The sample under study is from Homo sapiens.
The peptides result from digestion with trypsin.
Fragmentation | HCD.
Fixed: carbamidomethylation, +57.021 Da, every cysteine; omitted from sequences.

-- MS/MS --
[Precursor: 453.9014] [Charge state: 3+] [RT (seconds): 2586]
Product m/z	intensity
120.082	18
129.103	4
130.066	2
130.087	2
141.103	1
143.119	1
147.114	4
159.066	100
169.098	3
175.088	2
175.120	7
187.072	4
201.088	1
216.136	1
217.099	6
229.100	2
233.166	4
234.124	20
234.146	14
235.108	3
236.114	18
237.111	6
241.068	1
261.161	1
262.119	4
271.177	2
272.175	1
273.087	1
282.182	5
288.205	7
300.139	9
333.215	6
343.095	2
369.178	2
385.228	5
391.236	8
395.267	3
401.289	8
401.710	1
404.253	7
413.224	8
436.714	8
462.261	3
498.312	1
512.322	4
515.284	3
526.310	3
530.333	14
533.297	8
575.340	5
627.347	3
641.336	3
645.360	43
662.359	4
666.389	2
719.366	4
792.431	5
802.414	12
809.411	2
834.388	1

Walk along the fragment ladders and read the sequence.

The precursor has m/z 453.9014 and charge 3+, which gives a neutral mass of 1358.682 Da.

y series, read from the C-terminus, starting from water plus a proton (19.018):
y1 147.114: +128.096 = K
y2 234.146: +87.032 = S
y3 333.215: +99.069 = V
y4 404.253: +71.038 = A
y5 533.297: +129.044 = E
y ion 719.366: +186.069 = a gap (could be W, or A + D, or E + G, in either order)
y ion 834.388: +115.022 = D
What is left from the last y ion to MH+: 525.30 = a stretch that the mass alone does not identify

The b ladder begins at 1.007 (a proton) and is read from the N-terminus:
b2 229.100: +228.093 = a gap (could be D + L/I, or E + V, or M + P, or N + N, in either order)
b3 300.139: +71.039 = A
b4 413.224: +113.085 = L/I
b5 526.310: +113.086 = L/I
b6 641.336: +115.026 = D

Reading, N- to C-terminus: <228.093>ALLD<186.069>EAVSK (unresolved stretches are given as masses). L is written for L/I.

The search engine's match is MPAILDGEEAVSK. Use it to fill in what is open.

Gap 228.093 -> MP (228.093)
Gap 186.069 -> GE (186.064)
Total: 1358.675 Da calculated, 1358.682 Da from the precursor.

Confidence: firm
Peak assignments: y1 = 147.114, y2 = 234.146, y3 = 333.215, y4 = 404.253, y5 = 533.297, y7 = 719.366, y8 = 834.388, b2 = 229.100, b3 = 300.139, b4 = 413.224, b5 = 526.310, b6 = 641.336, y1-18 = 129.103, y1-17 = 130.087, y2-18 = 216.136, y5-18 = 515.284, a4 = 385.228, a5 = 498.312